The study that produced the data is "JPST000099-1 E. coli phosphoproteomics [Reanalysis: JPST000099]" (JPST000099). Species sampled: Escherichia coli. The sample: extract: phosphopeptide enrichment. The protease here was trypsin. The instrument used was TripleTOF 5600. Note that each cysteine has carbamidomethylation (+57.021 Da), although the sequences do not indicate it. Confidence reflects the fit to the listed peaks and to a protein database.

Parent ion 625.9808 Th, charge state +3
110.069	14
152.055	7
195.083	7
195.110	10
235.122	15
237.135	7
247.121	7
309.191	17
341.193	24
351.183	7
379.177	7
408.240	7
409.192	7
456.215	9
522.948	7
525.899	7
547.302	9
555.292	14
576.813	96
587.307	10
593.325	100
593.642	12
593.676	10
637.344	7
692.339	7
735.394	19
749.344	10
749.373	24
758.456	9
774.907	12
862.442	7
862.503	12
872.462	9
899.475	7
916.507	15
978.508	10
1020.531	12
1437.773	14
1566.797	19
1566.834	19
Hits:
  T[Phospho]KPHVNVGTIGHVDHGK [very high, 98%]
Modified residues: phosphorylation on T1; Chemical formula: C78H127N26O26P; Precursor error: +2.8 ppm; Matched intensity: 55%; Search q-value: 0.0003; Source protein: Elongation factor Tu (tufA, P0A6N3); Species: Escherichia coli; Neutral mass: 1874.921 Da; Order not fixed by the main ion series: T1-K2, H4-N6, G8-T9, H15-K17
What each peak is: 110.069: immonium H; 195.083: b(3)-H2O++; 237.135: internal-HV; 309.191: b(3)-H3PO4; 341.193: y(3); 379.177: b(6)++; 456.215: y(4); 522.948: y(15)+++; 547.302: internal-PHVNV; 555.292: y(5); 593.325: prec-H3PO4+++; 692.339: y(6); 735.394: y(14)++; 749.373: y(7); 774.907: y(15)-H2O++; 862.442: y(8); 916.507: b(9)-H3PO4; 1020.531: y(10); 1437.773: b(14)-H3PO4; 1566.797: y(15)